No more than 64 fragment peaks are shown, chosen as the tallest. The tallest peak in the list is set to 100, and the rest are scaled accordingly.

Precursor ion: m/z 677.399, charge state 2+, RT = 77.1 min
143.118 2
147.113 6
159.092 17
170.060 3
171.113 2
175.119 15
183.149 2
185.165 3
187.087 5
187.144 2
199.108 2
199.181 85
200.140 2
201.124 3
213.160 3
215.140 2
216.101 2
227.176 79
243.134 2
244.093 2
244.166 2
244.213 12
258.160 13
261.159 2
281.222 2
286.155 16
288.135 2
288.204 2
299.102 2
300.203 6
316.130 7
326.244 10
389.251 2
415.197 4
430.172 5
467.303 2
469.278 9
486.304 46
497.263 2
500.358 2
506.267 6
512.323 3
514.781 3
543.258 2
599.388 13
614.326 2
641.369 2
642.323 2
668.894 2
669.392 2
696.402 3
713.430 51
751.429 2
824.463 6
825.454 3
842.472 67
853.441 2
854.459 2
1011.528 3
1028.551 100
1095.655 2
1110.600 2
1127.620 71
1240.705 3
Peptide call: LIVWENLPTIR [99%]
Bonds covered: 10 of 10
Neutral mass: 1352.783 Da
Ions assigned: 159.092 = imm. W | 171.113 = internal PT-CO | 175.119 = y1 | 185.165 = internal IV-CO | 187.144 = internal TI-CO | 199.108 = internal PT | 199.181 = a2 | 213.160 = internal IV | 215.140 = internal TI | 227.176 = b2 | 244.093 = internal EN | 258.160 = internal VW-CO | 286.155 = internal VW | 288.135 = internal WE-CO | 288.204 = y2 | 316.130 = internal WE | 326.244 = b3 | 389.251 = y3 | 415.197 = internal VWE | 430.172 = internal WEN | 469.278 = y4-NH3 | 486.304 = y4 | 506.267 = y8-NH3²⁺ | 512.323 = b4 | 514.781 = y8²⁺ | 543.258 = internal WENL | 599.388 = y5 | 641.369 = b5 | 696.402 = y6-NH3 | 713.430 = y6 | 824.463 = y7-H2O | 825.454 = y7-NH3 | 842.472 = y7 | 1011.528 = y8-NH3 | 1028.551 = y8 | 1110.600 = y9-NH3 | 1127.620 = y9 | 1240.705 = y10

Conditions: Source species: Entamoeba histolytica HM-1:IMSS. Sample conditions: strain: HM-1:IMSS; material: trophozoites; genotype: HA-EhRacM overexpression; treatment: DSP crosslinking; medium: BIS medium; extract: anti-HA co-immunoprecipitation eluate. The proteins underwent trypsin digestion. The experiment used Orbitrap Fusion Lumos as its mass spectrometer.